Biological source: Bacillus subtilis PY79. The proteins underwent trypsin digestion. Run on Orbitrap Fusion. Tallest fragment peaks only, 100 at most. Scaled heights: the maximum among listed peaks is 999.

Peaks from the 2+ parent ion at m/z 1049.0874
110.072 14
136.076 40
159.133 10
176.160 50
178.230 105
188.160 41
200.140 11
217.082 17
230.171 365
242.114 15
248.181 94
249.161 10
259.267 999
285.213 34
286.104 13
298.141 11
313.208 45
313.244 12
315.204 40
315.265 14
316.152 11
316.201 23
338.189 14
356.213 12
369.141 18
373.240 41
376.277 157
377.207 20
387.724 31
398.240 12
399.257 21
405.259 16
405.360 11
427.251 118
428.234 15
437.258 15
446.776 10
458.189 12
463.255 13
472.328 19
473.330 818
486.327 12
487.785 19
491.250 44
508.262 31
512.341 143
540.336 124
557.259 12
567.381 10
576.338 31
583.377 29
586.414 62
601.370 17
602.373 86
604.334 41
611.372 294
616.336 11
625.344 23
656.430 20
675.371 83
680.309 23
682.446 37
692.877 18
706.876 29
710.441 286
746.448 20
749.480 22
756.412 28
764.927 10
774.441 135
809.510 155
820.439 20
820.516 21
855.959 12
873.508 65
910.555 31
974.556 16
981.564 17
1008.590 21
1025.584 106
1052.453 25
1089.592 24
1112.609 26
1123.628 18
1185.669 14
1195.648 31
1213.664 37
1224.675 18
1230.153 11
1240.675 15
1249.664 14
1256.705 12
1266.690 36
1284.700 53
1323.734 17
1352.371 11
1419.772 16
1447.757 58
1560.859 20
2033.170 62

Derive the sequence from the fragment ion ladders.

Precursor (2+) at m/z 1049.0874: neutral mass 2096.160 Da.

y ions read from the C-terminal end; the starting point is water plus a proton (19.018):
y1 376.277: +357.259 = K(+229.16)
y2 473.330: +97.053 = P
y3 586.414: +113.084 = L/I
y4 749.480: +163.066 = Y
y5 820.516: +71.036 = A
y7 1008.590: +188.074 = possibly G + M, or S + T
y8 1123.628: +115.038 = D
y9 1224.675: +101.047 = T
y10 1323.734: +99.059 = V
MH+ - last y ion: 773.43 = a gap (residues unknown)

b series, read from the N-terminus, starting from a proton (1.007):
b1 377.207: +376.200 = M(+15.99) with the terminal +229.16
b2 491.250: +114.043 = N
b3 604.334: +113.084 = L/I
b4 675.371: +71.037 = A
b5 774.441: +99.070 = V
b6 873.508: +99.067 = V
b7 974.556: +101.048 = T
b8 1089.592: +115.036 = D

These steps get as far as [TMT6plex]-M[Oxidation]NLAVVTD[gap 188.074]AYLPK[TMT6plex], leaving the gaps open. Read L as L or I.

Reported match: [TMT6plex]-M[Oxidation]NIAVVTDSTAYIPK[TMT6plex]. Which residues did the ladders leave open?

188.074 = ST (calculated 188.080)
Whole peptide: calculated 2096.159 Da, measured 2096.160.

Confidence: 99%
Assigned peaks: 136.08 [immonium Y] | 230.17 [cleaved tag] | 298.14 [int VTD-H2O] | 316.15 [int VTD] | 376.28 [y1] | 377.21 [b1] | 398.24 [int NIAV] | 427.25 [b2-CH4SO] | 463.26 [a2] | 473.33 [y2] | 491.25 [b2] | 540.34 [b3-CH4SO] | 576.34 [a3] | 586.41 [y3] | 604.33 [b3] | 611.37 [b4-CH4SO] | 675.37 [b4] | 710.44 [b5-CH4SO] | 746.45 [a5] | 749.48 [y4] | 774.44 [b5] | 809.51 [b6-CH4SO] | 820.52 [y5] | 873.51 [b6] | 910.56 [b7-CH4SO] | 974.56 [b7] | 1008.59 [y7] | 1025.58 [b8-CH4SO] | 1089.59 [b8] | 1123.63 [y8] | 1213.66 [b10-CH4SO] | 1224.68 [y9] | 1284.70 [b11-CH4SO] | 1323.73 [y10] | 1560.86 [b13-CH4SO]